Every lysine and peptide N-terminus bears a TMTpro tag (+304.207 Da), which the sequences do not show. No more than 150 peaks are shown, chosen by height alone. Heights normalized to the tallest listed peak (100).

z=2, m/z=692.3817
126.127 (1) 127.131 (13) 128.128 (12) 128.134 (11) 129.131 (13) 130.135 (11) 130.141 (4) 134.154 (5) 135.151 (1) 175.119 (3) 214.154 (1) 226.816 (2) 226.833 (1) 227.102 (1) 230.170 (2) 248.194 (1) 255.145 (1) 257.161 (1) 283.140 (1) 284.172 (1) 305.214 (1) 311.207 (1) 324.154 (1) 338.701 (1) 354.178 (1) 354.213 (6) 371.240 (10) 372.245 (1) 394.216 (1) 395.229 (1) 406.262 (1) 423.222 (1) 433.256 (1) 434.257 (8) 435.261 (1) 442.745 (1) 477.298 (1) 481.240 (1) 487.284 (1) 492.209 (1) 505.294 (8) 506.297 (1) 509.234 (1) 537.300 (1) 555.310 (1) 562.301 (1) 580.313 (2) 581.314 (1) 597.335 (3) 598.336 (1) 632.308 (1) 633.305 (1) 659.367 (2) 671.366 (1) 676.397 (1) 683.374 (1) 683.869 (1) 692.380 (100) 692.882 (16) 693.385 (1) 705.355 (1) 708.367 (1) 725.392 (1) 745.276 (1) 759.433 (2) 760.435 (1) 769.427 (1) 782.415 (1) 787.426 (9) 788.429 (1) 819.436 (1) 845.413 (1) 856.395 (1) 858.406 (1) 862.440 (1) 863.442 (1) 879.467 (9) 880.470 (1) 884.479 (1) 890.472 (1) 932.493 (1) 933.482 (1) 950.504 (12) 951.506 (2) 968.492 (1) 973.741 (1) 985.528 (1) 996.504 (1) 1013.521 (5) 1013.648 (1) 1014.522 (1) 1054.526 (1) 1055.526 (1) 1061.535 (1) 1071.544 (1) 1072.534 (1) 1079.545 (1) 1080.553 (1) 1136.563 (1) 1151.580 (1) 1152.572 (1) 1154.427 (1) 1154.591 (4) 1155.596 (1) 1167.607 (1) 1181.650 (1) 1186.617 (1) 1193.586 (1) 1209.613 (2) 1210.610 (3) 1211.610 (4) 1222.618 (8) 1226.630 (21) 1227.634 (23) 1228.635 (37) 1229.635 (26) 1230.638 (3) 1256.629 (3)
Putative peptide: EAPGQPEPVR
P(correct): 0.99
Modified residues: only the fixed ones
Chemical formula: C54[13C]7H99N15[15N]2O19
Theoretical neutral mass: 1382.7479 Da
Bond coverage: 8 of 9
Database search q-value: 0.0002
Annotation: 692.380 (p^2), 692.882 (p^2 M+1), 129.131 (tag reporter), 127.131 (tag reporter), 128.128 (tag reporter), 950.504 (y9), 128.134 (tag reporter), 130.135 (tag reporter), 371.240 (y3), 879.467 (y8), 787.426 (b5), 434.257 (b1), 505.294 (b2), 354.213 (y3-NH3), 134.154 (tag reporter), 1013.521 (b7), 130.141 (tag reporter), 597.335 (y5), 175.119 (y1), 580.313 (y5-NH3), 951.506 (y9 M+1), 659.367 (b4), 759.433 (a5), 406.262 (a1), 283.140 (int(PGQ)), 862.440 (y8-NH3), 477.298 (a2), 880.470 (y8 M+1), 683.374 (p-H2O^2), 509.234 (int(PGQPE)), 135.151 (tag reporter), 985.528 (a7), 305.214 (whole tag), 126.127 (tag reporter), 788.429 (b5 M+1), 683.869 (p-H2O^2 M+1), 933.482 (y9-NH3), 782.415 (y7), 372.245 (y3 M+1), 423.222 (int(PEPV)), 257.161 (y2-NH3), 506.297 (b2 M+1), 354.178 (int(APGQ)), 1014.522 (b7 M+1), 932.493 (y9-H2O), 708.367 (y6-NH3), 725.392 (y6), 324.154 (int(PEP)), 598.336 (y5 M+1), 435.261 (b1 M+1), 693.385 (p^2 M+2), 863.442 (y8-NH3 M+1), 996.504 (b7-NH3), 581.314 (y5-NH3 M+1), 884.479 (b6), 487.284 (b2-H2O), 760.435 (a5 M+1)

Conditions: Proteins were subjected to digestion with trypsin. Note that the instrument was Orbitrap Fusion Lumos.